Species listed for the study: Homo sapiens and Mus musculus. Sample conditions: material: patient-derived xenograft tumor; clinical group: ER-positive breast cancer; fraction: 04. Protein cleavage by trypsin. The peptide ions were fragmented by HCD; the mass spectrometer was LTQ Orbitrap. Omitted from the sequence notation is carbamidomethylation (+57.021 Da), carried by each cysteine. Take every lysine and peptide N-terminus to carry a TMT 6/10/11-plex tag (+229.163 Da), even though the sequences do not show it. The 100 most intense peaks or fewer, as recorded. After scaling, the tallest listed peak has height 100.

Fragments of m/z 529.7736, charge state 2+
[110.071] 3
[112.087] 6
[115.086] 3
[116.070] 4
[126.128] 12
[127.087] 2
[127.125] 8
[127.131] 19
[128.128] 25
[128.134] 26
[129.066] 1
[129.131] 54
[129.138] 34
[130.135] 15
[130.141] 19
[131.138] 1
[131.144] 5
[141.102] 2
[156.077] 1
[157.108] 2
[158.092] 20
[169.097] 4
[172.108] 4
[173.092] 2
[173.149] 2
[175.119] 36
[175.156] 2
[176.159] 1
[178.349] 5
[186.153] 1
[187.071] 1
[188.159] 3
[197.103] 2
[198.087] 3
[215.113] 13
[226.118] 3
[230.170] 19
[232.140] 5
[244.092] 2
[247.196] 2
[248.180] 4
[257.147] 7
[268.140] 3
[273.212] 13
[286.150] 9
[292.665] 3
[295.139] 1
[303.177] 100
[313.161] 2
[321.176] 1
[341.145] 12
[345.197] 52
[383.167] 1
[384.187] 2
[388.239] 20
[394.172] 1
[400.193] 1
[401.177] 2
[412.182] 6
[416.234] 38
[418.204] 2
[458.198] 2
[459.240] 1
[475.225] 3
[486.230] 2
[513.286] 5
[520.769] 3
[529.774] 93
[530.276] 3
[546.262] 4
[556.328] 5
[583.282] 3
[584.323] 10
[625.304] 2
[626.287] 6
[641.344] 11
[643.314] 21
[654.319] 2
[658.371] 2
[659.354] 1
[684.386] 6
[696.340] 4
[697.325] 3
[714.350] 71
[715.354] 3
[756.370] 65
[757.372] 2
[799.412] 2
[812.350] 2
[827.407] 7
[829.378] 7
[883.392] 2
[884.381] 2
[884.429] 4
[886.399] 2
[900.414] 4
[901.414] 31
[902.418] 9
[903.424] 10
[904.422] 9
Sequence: DAPAGDAGR
Confidence: 99%
Theoretical neutral mass: 1057.5355 Da; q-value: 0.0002; From protein: Endonuclease 8-like 2 (NEIL2, Q969S2); Residues: 121-129; Residues the ladder does not order: none
Peak labels: {"112.087": "Imm-R-NH3", "126.128": "reporter", "127.125": "reporter", "127.131": "reporter", "128.128": "reporter", "128.134": "reporter", "129.066": "internal-AG", "129.131": "reporter", "129.138": "reporter", "130.135": "reporter", "130.141": "reporter", "131.138": "reporter", "131.144": "reporter", "141.102": "internal-AP-CO", "157.108": "y1-H2O", "158.092": "y1-NH3", "169.097": "internal-AP", "175.119": "y1", "187.071": "internal-DA", "215.113": "y2-NH3", "226.118": "internal-PAG", "230.170": "tag ion", "232.140": "y2", "244.092": "internal-AGD", "286.150": "y3-NH3", "303.177": "y3", "341.145": "internal-PAGD", "345.197": "b1", "388.239": "a2", "400.193": "y4-H2O", "401.177": "y4-NH3", "412.182": "internal-PAGDA", "416.234": "b2", "418.204": "y4", "458.198": "y5-NH3", "475.225": "y5", "513.286": "b3", "520.769": "prec-H2O^2", "529.774": "prec^2", "530.276": "prec^2 isotope", "546.262": "y6", "556.328": "a4", "584.323": "b4", "625.304": "y7-H2O", "626.287": "y7-NH3", "641.344": "b5", "643.314": "y7", "696.340": "y8-H2O", "697.325": "y8-NH3", "714.350": "y8", "715.354": "y8 isotope", "756.370": "b6", "757.372": "b6 isotope", "799.412": "a7", "827.407": "b7", "884.429": "b8"}